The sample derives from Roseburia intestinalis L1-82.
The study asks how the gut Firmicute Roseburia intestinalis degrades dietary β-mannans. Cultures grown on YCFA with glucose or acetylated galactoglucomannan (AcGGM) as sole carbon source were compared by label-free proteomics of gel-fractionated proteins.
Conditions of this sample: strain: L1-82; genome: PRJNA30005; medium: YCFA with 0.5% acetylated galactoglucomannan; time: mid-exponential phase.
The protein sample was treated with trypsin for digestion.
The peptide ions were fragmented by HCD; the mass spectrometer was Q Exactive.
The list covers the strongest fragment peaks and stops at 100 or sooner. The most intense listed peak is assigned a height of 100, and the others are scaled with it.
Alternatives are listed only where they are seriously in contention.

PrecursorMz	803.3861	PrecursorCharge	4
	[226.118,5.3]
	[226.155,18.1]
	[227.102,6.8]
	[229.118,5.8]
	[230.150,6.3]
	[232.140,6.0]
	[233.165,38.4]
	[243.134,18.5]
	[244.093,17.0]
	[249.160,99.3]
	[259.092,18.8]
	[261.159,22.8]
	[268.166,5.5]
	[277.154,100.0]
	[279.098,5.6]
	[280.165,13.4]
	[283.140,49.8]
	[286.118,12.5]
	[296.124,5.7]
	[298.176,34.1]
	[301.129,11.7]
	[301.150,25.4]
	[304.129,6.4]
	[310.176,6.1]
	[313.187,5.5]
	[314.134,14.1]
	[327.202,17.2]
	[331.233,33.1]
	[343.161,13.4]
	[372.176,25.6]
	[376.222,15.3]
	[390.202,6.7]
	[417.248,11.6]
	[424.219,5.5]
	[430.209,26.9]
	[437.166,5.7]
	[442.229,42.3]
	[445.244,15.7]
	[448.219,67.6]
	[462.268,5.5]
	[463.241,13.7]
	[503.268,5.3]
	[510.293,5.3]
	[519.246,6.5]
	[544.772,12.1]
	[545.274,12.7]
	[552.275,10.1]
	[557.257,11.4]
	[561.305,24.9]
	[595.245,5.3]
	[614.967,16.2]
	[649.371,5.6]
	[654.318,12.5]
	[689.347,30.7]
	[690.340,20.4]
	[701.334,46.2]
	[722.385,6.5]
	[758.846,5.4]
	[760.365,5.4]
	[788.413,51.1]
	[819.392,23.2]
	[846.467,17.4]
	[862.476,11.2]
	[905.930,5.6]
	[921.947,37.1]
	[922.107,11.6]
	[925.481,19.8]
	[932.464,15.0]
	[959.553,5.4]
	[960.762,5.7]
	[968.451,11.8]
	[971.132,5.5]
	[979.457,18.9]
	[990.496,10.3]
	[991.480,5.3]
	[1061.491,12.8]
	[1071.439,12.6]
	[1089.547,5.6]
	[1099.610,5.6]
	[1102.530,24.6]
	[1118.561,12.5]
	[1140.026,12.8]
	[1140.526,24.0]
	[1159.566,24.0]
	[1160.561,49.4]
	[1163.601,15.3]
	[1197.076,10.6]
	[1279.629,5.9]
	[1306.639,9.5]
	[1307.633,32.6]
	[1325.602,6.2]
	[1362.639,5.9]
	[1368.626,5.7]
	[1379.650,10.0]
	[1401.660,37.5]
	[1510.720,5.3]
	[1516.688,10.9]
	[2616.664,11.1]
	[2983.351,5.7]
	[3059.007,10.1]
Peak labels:
331.233  y3
689.347  y6
788.413  y7
925.481  y8
463.241  y8++
544.772  y9++
1401.660  y12
701.334  y12++
1516.688  y13
758.846  y13++
921.947  y16++
614.967  y16+++
979.457  y17++
1140.026  y20++
1325.602  y23++
760.365  y26++++
301.150  b3
448.219  b4
561.305  b5
690.340  b6
819.392  b7
932.464  b8
1368.626  b12
960.762  b25+++
1510.720  y26-H2O++
283.140  b3-H2O
430.209  b4-H2O
296.124  DPT-H2O internal
314.134  DPT internal
327.202  PTK internal
343.161  VNE internal
372.176  IEE internal
390.202  FIE internal
437.166  GTYD internal
442.229  DPTK internal
519.246  FIEE internal
545.274  y9++ M+1
1140.526  y20++ M+1
Match: DGKFIEEIGTYDPTKDPSEYHVNEDLAK, 99%
PTMs: none | Molecular formula: C142H212N34O51 | Calculated monoisotopic mass: 3209.5041 Da | Explained intensity: 46% | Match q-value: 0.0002 | Protein match: Small ribosomal subunit protein bS16 (rpsP, C7GEV6) | Position in protein: 30-57 | Observed mass: 3209.515 Da | Residues the ladder does not order: D1-G2, G9-Y11, P13-K15, P17-E19, N23-D25, L26-K28